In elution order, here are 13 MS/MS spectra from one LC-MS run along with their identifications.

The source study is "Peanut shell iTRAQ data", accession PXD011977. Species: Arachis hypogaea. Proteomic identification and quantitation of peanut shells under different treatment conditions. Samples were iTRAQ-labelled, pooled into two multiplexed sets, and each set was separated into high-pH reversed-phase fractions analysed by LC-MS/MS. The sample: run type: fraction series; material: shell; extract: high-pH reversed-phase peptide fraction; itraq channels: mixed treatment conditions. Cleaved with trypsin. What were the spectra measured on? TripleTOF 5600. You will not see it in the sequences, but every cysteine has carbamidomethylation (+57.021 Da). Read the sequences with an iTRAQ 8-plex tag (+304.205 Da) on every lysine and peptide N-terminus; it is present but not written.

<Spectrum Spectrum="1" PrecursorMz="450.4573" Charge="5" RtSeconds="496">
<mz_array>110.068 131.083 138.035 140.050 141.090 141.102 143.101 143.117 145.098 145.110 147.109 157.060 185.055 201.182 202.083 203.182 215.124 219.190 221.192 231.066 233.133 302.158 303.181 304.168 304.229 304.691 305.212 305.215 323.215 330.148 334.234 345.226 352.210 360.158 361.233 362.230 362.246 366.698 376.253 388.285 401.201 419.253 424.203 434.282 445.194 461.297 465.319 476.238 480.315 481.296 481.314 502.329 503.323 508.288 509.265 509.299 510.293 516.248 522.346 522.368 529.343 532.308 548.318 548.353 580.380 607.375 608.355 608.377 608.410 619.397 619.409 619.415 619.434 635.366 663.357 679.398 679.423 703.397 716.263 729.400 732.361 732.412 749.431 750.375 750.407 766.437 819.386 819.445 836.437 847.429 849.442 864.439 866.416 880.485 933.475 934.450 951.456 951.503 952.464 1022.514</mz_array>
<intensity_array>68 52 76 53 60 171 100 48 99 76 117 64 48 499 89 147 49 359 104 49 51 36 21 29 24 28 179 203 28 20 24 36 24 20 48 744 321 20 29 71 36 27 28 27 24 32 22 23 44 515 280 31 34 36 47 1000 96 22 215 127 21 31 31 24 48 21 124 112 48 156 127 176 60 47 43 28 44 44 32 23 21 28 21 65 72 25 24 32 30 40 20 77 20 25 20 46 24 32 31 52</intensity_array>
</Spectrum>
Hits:
1. GFVASNSKDDPAK, high, 99%
Ions assigned: 522.346 (y2), 619.409 (y3), 849.442 (y5), 362.230 (b1), 509.299 (b2), 608.377 (b3), 679.398 (b4), 766.437 (b5), 880.485 (b6), 434.282 (y1-NH3), 334.234 (a1), 481.314 (a2), 580.380 (a3), 635.366 (int SKD), 663.357 (int KDD), 305.212 (cleaved tag)

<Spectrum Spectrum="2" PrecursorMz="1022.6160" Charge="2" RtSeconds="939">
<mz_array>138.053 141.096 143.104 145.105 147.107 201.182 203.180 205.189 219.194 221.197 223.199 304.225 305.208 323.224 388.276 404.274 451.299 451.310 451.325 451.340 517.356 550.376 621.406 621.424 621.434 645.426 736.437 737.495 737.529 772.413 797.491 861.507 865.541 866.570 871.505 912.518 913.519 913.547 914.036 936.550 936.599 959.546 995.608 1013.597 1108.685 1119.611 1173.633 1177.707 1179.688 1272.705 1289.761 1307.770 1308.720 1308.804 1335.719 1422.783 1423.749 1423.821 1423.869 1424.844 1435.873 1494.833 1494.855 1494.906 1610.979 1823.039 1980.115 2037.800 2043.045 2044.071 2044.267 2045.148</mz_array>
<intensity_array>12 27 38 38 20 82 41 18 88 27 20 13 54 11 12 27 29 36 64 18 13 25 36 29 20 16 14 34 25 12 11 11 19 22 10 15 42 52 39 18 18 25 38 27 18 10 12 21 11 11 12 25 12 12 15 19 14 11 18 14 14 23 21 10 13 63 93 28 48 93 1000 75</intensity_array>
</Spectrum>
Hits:
1. KEELSLDAVK, fairly high, 90%
Ions assigned: 451.325 (y1), 550.376 (y2), 621.424 (y3), 736.437 (y4), 936.550 (y6), 866.570 (b2), 995.608 (b3), 1108.685 (b4), 1308.804 (b6), 1423.821 (b7), 1494.855 (b8), 1177.707 (b5-H2O)

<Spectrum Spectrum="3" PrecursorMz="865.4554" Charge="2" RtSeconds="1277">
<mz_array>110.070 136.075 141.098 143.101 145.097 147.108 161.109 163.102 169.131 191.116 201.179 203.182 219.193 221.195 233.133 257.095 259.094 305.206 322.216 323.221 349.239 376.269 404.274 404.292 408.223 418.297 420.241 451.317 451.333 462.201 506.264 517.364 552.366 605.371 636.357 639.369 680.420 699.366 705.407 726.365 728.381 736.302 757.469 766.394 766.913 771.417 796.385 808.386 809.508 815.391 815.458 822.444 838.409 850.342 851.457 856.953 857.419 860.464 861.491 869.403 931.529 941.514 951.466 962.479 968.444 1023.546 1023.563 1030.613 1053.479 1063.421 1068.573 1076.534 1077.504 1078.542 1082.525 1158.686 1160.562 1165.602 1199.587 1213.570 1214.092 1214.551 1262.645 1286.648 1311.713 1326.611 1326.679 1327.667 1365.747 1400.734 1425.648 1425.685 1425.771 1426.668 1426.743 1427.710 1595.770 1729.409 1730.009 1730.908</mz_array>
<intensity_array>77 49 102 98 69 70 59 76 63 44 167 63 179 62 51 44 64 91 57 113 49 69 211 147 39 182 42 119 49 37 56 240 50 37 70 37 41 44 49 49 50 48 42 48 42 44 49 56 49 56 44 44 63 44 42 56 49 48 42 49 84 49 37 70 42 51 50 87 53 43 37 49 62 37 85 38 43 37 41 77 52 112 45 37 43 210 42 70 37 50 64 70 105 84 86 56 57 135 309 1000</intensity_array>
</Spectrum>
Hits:
1. VIMNNQSGYLMR, fairly high, 90%
Ions assigned: 726.365 (y6), 968.444 (y8), 1082.525 (y9), 1326.611 (y11), 404.274 (b1), 517.364 (b2), 856.953 (p-NH3 2+), 136.075 (Y immonium)

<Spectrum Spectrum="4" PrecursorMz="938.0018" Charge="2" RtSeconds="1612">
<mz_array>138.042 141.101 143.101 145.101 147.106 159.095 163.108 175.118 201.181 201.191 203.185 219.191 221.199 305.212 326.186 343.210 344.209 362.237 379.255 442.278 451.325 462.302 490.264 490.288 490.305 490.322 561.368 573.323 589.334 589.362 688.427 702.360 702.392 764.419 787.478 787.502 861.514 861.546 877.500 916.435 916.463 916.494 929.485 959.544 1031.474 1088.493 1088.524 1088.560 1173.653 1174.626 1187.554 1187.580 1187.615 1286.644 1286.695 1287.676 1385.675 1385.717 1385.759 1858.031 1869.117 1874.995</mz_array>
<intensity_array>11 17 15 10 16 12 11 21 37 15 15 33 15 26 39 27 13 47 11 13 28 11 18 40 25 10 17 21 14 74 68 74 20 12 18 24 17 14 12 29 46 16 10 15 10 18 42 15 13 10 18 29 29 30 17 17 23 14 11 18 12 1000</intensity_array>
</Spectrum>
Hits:
1. GQVVVGDVDEMVPAR, high, 99%
Ions assigned: 175.118 (y1), 343.210 (y3), 442.278 (y4), 573.323 (y5), 702.360 (y6), 916.463 (y8), 1031.474 (y9), 1088.493 (y10), 1187.580 (y11), 1286.644 (y12), 1385.717 (y13), 362.237 (b1), 490.288 (b2), 589.362 (b3), 688.427 (b4), 787.502 (b5), 959.544 (b7), 1173.653 (b9), 326.186 (y3-NH3), 462.302 (a2), 561.368 (a3), 929.485 (p-NH3 2+), 1874.995 (p), 305.212 (cleaved tag)

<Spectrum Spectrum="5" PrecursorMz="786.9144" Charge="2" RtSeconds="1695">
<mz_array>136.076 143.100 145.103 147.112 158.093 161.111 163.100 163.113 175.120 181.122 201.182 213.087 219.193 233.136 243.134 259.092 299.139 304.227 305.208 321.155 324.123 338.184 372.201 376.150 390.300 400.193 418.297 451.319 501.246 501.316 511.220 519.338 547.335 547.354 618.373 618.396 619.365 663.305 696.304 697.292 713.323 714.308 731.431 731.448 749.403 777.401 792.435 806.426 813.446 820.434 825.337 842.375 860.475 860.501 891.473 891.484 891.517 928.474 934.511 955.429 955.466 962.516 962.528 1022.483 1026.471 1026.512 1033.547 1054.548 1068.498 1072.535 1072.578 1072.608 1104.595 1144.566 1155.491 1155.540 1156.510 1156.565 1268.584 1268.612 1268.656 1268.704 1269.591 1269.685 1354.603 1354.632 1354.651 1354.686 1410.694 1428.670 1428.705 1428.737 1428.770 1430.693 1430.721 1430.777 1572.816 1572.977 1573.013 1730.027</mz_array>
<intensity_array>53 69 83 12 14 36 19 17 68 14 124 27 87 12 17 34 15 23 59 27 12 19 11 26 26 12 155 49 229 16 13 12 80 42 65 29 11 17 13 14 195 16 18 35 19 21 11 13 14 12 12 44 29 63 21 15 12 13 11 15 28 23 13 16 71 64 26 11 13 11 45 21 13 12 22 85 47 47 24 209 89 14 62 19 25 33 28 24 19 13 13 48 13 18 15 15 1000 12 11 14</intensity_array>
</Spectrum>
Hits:
1. LEAIEPDYYR, high, 99%
Ions assigned: 175.120 (y1), 338.184 (y2), 501.246 (y3), 713.323 (y5), 842.375 (y6), 955.466 (y7), 1026.471 (y8), 1155.540 (y9), 418.297 (b1), 547.335 (b2), 618.373 (b3), 731.448 (b4), 860.501 (b5), 1072.578 (b7), 158.093 (y1-NH3), 321.155 (y2-NH3), 696.304 (y5-NH3), 825.337 (y6-NH3), 390.300 (a1), 519.338 (a2), 1572.816 (p), 376.150 (int PDY), 136.076 (Y immonium)

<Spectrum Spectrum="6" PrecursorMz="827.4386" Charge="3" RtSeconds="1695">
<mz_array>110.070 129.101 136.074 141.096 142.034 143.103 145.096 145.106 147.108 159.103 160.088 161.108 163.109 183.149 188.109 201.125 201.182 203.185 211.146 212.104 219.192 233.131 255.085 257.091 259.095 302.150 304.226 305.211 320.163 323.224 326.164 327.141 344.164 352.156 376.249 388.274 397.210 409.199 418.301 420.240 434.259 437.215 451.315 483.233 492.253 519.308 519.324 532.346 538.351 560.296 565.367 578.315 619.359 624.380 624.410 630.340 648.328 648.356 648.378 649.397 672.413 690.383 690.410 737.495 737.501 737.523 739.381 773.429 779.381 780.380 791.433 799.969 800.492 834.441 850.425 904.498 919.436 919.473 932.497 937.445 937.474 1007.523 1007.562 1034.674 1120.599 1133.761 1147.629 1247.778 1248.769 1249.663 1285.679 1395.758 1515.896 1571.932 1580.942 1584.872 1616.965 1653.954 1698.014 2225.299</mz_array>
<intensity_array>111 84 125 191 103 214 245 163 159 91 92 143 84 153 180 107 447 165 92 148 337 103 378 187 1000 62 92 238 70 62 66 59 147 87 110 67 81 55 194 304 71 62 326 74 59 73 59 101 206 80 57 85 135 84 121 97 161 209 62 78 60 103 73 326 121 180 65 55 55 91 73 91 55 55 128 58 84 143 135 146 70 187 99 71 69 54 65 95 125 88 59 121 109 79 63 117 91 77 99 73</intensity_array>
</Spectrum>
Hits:
1. DVEMASPILDNPNLESK, fairly high, 90%
Ions assigned: 451.315 (y1), 538.351 (y2), 420.240 (b1), 519.308 (b2), 648.356 (b3), 779.381 (b4), 850.425 (b5), 937.474 (b6), 630.340 (b3-H2O), 919.436 (b6-H2O), 305.211 (cleaved tag)

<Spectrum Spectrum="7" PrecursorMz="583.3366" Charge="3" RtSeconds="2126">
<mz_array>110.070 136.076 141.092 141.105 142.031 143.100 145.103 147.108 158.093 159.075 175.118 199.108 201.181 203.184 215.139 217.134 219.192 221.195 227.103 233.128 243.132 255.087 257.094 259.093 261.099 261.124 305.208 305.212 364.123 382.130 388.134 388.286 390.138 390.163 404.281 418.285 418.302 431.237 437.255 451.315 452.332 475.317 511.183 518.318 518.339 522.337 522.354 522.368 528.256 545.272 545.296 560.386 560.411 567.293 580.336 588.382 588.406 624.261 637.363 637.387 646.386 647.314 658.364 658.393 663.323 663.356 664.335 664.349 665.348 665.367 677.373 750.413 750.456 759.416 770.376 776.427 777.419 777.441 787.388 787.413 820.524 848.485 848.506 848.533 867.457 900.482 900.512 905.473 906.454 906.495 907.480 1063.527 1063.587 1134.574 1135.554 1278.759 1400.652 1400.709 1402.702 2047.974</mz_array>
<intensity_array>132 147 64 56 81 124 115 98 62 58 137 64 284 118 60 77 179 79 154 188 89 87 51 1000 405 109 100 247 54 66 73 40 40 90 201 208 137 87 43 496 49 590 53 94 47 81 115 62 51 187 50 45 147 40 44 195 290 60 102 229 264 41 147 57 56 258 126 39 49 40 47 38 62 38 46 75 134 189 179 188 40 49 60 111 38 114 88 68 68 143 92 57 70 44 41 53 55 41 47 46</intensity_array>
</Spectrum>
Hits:
1. LGIPYIELNAQGR, high, 99%
Ions assigned: 175.118 (y1), 431.237 (y4), 545.272 (y5), 658.364 (y6), 787.413 (y7), 900.482 (y8), 418.302 (b1), 475.317 (b2), 588.406 (b3), 848.506 (b5), 158.093 (y1-NH3), 528.256 (y5-NH3), 770.376 (y7-NH3), 560.411 (a3), 820.524 (a5), 136.076 (Y immonium), 305.212 (cleaved tag)

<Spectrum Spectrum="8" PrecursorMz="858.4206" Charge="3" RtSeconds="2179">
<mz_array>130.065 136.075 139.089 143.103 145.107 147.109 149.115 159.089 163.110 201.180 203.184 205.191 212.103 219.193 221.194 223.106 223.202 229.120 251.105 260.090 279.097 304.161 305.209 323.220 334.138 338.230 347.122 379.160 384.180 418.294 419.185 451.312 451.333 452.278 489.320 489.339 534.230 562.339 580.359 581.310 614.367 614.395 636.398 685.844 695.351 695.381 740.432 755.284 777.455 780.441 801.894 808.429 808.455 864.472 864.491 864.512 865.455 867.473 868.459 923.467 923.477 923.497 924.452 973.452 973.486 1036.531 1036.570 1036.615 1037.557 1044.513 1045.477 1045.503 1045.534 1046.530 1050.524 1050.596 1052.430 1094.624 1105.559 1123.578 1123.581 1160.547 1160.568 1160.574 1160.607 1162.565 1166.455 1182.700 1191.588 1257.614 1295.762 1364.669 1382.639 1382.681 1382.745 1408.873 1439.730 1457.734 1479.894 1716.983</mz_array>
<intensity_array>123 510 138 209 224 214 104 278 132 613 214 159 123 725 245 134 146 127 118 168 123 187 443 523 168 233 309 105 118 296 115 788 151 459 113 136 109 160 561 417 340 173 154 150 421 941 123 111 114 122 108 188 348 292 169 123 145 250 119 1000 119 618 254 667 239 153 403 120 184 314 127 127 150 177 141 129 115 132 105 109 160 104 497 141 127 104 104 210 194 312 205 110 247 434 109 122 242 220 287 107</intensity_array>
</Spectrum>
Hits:
1. FENIDLSSGDFADYDEK, high, 99%
Ions assigned: 451.312 (y1), 580.359 (y2), 695.381 (y3), 973.486 (y5), 1044.513 (y6), 1191.588 (y7), 452.278 (b1), 808.455 (b4), 923.477 (b5), 1036.570 (b6), 1123.581 (b7), 1382.681 (b10), 562.339 (y2-H2O), 1364.669 (b10-H2O), 260.090 (int SGD), 334.138 (int DFA), 347.122 (int SSGD), 136.075 (Y immonium)

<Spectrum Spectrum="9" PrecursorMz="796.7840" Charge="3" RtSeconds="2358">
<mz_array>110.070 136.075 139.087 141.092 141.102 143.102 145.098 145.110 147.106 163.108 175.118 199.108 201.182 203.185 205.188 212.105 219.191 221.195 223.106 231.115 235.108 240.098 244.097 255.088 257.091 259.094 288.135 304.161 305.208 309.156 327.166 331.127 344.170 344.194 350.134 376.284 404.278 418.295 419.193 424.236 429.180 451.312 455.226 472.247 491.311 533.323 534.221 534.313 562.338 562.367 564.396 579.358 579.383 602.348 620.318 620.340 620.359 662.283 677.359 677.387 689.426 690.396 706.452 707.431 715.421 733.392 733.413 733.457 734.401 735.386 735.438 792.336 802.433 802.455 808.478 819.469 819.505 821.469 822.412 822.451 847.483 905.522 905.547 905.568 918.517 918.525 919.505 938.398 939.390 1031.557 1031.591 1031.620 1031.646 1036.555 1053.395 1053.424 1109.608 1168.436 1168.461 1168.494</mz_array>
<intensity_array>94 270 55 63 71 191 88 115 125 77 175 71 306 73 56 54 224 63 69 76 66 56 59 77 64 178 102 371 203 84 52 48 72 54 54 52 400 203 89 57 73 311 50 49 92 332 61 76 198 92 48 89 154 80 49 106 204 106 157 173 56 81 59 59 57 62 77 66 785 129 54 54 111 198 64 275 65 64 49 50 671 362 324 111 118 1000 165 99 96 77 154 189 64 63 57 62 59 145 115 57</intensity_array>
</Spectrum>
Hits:
1. VSADGIAIFTGFPTQQK, high, 99%
Ions assigned: 451.312 (y1), 579.383 (y2), 707.431 (y3), 808.478 (y4), 905.547 (y5), 1109.608 (y7), 404.278 (b1), 491.311 (b2), 562.338 (b3), 677.387 (b4), 734.401 (b5), 847.483 (b6), 918.517 (b7), 1031.591 (b8), 689.426 (y3-H2O), 690.396 (y3-NH3), 819.469 (y12-NH3 2+), 376.284 (a1), 309.156 (int PTQ-H2O), 327.166 (int PTQ), 455.226 (int PTQQ), 305.208 (cleaved tag)

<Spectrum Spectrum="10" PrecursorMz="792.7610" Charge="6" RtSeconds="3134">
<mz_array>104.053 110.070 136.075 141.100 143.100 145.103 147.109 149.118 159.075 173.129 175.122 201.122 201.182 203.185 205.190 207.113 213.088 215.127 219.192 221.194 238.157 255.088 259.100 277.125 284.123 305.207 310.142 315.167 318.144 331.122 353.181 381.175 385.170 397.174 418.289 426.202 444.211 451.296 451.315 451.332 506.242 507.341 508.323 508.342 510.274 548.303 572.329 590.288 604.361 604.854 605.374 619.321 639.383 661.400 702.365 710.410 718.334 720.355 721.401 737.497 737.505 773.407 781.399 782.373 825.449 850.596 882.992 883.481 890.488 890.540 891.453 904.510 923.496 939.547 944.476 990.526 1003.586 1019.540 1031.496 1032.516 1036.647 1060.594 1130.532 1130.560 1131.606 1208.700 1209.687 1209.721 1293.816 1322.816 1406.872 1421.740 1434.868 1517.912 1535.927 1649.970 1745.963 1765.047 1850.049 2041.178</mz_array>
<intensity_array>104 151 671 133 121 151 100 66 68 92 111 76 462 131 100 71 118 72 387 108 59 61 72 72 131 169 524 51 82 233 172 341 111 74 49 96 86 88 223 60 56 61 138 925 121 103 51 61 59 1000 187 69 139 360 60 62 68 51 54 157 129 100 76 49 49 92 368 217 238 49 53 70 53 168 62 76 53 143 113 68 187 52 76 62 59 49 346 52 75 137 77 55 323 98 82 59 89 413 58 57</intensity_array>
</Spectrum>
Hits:
1. KIGEGDLLTGGDLYATVFENSLMQHHIALPPDAMGK, fairly high, 90%
Ions assigned: 451.315 (y1), 508.342 (y2), 639.383 (y3), 710.410 (y4), 825.449 (y5), 1019.540 (y7), 510.274 (y7 2+), 737.505 (b1), 850.596 (b2), 1036.647 (b4), 1208.700 (b6), 604.854 (b6 2+), 661.400 (b7 2+), 1434.868 (b8), 1535.927 (b9), 1649.970 (b11), 882.992 (b12 2+), 939.547 (b13 2+), 2041.178 (b14), 1517.912 (b9-H2O), 1406.872 (a8), 284.123 (int PDA), 331.122 (int ENS), 381.175 (int PPDA), 104.053 (M immonium), 110.070 (H immonium), 136.075 (Y immonium)

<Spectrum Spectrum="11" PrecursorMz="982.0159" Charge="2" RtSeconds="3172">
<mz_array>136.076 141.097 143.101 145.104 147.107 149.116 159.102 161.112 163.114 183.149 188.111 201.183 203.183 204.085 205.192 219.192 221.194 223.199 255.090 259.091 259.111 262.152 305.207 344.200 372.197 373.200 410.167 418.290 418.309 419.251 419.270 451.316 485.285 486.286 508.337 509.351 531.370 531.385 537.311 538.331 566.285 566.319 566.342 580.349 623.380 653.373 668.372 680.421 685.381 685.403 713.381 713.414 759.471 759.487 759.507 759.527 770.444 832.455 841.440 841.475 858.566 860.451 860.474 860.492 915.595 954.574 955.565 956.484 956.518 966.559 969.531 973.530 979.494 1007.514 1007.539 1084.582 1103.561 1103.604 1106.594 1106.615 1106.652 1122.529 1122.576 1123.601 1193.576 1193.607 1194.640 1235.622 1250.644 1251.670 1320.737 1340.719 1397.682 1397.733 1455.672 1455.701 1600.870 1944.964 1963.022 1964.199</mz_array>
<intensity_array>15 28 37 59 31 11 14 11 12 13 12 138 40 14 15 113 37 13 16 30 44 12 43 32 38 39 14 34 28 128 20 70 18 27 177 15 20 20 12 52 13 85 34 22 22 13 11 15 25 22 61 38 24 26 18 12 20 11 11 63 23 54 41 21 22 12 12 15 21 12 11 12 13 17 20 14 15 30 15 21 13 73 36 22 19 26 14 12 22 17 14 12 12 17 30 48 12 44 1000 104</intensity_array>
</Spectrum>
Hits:
1. NFFFFDAFDGK, high, 99%
Ions assigned: 451.316 (y1), 508.337 (y2), 770.444 (y4), 841.475 (y5), 956.484 (y6), 1103.561 (y7), 1250.644 (y8), 1397.682 (y9), 419.251 (b1), 566.319 (b2), 713.381 (b3), 860.451 (b4), 1007.539 (b5), 1122.576 (b6), 1193.607 (b7), 1455.701 (b9), 538.331 (a2), 685.403 (a3), 1963.022 (p), 410.167 (int FFD)

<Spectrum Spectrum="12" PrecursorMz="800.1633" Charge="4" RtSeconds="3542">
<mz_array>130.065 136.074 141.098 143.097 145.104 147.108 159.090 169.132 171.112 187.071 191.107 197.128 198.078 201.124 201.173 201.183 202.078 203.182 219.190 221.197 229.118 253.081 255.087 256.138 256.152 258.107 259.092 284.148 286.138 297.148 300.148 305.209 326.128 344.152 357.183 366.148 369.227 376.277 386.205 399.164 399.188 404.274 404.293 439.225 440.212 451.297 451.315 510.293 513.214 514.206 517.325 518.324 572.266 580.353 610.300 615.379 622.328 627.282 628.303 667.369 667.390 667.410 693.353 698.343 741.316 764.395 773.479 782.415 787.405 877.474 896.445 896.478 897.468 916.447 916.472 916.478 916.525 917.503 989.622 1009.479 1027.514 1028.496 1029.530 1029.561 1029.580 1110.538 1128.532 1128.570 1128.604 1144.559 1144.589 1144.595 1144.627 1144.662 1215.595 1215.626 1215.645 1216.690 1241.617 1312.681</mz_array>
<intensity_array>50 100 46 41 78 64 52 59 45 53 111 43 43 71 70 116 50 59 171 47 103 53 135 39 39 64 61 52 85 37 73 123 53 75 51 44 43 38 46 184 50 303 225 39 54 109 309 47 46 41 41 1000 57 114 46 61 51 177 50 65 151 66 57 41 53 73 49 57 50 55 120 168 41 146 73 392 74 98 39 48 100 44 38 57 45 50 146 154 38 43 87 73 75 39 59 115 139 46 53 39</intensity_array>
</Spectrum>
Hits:
1. VNPWDIDAVADALNSALTMNDSEK, high, 99%
Ions assigned: 451.315 (y1), 580.353 (y2), 667.390 (y3), 782.415 (y4), 896.478 (y5), 1027.514 (y6), 1128.532 (y7), 1241.617 (y8), 1312.681 (y9), 404.274 (b1), 518.324 (b2), 615.379 (b3), 916.478 (b5), 1029.561 (b6), 1144.595 (b7), 1215.626 (b8), 764.395 (y4-H2O), 1009.479 (y6-H2O), 1110.538 (y7-H2O), 258.107 (int ADA), 286.138 (int DAV), 399.164 (int PWD), 159.090 (W immonium), 305.209 (cleaved tag)

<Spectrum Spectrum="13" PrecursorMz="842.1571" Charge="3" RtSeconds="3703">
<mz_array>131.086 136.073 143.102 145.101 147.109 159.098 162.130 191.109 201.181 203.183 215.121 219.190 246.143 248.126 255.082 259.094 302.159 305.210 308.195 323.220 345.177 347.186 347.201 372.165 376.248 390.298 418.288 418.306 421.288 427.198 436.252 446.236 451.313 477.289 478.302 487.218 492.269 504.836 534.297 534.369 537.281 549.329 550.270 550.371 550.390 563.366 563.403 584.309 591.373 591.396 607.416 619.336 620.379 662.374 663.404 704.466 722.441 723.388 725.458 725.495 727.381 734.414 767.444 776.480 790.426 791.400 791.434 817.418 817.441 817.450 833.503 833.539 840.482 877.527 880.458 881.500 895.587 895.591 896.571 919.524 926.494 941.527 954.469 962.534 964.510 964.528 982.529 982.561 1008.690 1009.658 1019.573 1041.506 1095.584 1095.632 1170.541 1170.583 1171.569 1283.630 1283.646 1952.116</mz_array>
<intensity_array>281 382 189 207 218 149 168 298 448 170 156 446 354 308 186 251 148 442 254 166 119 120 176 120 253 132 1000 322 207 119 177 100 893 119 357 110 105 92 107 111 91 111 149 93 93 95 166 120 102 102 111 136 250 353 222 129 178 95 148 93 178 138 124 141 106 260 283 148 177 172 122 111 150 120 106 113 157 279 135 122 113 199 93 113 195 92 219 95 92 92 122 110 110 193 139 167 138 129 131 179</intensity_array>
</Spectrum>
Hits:
1. IPPIIGLLEEGFTIEM[Oxidation]K, fairly high, 90%
Ions assigned: 451.313 (y1), 840.482 (y4), 941.527 (y5), 725.495 (b4), 895.591 (b6), 1008.690 (b7), 776.480 (y4-CH4SO), 877.527 (y5-CH4SO), 390.298 (a1), 305.210 (cleaved tag)